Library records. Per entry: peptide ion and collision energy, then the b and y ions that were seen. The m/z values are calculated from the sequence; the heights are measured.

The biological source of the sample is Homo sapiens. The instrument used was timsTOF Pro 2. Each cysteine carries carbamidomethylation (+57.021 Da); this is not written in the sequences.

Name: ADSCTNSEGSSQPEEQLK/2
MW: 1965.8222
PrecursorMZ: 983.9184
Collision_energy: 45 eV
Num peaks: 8
434.134 9 b4
517.298 89 y4
743.393 100 y6
871.452 97 y7
922.321 71 b9
1096.385 10 b11
1231.580 50 y11
1318.612 71 y12

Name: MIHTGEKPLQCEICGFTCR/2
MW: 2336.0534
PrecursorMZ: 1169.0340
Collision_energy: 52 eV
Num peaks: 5
483.238 66 b4
797.397 26 b7
800.318 100 y6
1007.534 42 b9
1295.624 45 b11

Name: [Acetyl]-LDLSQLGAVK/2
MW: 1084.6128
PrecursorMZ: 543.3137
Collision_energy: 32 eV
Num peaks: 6
374.240 100 y4
471.245 44 b4
487.324 65 y5
702.414 59 y7
712.388 89 b6
930.525 40 y9

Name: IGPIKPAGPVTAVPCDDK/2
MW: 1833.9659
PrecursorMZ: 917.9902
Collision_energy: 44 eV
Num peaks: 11
381.250 32 b4
509.345 100 b5
606.397 80 b6
634.250 96 y5
734.456 74 b8
804.356 6 y7
831.509 52 b9
905.403 39 y8
1102.662 65 b12
1201.730 55 b13
1326.636 70 y13

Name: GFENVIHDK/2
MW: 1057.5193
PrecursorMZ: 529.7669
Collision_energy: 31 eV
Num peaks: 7
334.140 26 b3
399.199 95 y3
512.283 60 y4
547.251 66 b5
611.351 100 y5
725.394 81 y6
854.437 88 y7

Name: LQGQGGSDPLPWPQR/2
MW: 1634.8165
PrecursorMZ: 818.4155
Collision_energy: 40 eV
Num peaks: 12
400.230 57 y3
427.230 39 b4
586.310 26 y4
683.362 100 y5
840.385 41 b9
893.499 56 y7
953.469 30 b10
1008.526 30 y8
1050.521 52 b11
1209.601 61 y11
1337.660 31 y12
1394.681 28 y13

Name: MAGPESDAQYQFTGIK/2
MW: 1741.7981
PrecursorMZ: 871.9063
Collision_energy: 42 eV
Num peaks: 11
418.266 24 y4
565.334 100 y5
573.234 45 b6
693.393 86 y6
856.456 23 y7
887.356 43 b9
984.515 52 y8
1050.420 30 b10
1055.552 31 y9
1257.611 42 y11
1386.654 33 y12

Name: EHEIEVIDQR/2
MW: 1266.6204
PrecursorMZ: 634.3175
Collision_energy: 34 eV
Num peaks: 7
267.109 100 b2
418.204 65 y3
509.235 47 b4
630.357 90 y5
638.278 18 b5
759.400 38 y6
1001.526 74 y8

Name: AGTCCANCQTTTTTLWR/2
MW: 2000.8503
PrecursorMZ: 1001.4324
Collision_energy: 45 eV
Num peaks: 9
550.175 34 b5
575.330 23 y4
676.378 45 y5
777.425 100 y6
878.473 86 y7
979.521 78 y8
1023.344 86 b9
1225.439 31 b11
1267.610 15 y10

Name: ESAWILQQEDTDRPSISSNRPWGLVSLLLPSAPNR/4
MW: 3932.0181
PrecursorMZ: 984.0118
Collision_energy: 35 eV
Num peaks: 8
321.172 72 y6^2
474.198 40 b4
587.282 44 b5
641.337 100 y6
700.366 48 b6
754.421 25 y7
867.505 15 y8
956.484 60 b8

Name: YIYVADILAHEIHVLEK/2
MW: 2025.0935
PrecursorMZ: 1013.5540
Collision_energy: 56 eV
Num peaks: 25
276.155 5 y2
277.155 28 b2
389.239 26 y3
440.218 95 b3
488.308 23 y4
539.286 53 b4
610.324 54 b5
625.367 100 y5
725.350 29 b6
738.451 20 y6
838.435 17 b7
867.493 19 y7
951.519 28 b8
1004.552 42 y8
1022.556 16 b9
1075.589 32 y9
1159.615 28 b10
1188.674 22 y10
1288.657 5 b11
1301.758 26 y11
1401.741 16 b12
1416.785 22 y12
1487.822 29 y13
1538.800 18 b13
1586.890 13 y14

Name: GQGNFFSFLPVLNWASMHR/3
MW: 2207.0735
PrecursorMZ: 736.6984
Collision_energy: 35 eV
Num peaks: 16
357.152 39 b4
443.218 44 y3
507.751 55 y8^2
530.250 37 y4
601.287 35 y5
605.811 53 y10^2
738.321 39 b7
779.403 100 y13^2
787.367 68 y6
852.938 45 y14^2
901.410 47 y7
926.472 46 y15^2
1012.004 58 y17^2
1014.494 42 y8
1113.562 40 y9
1210.615 17 y10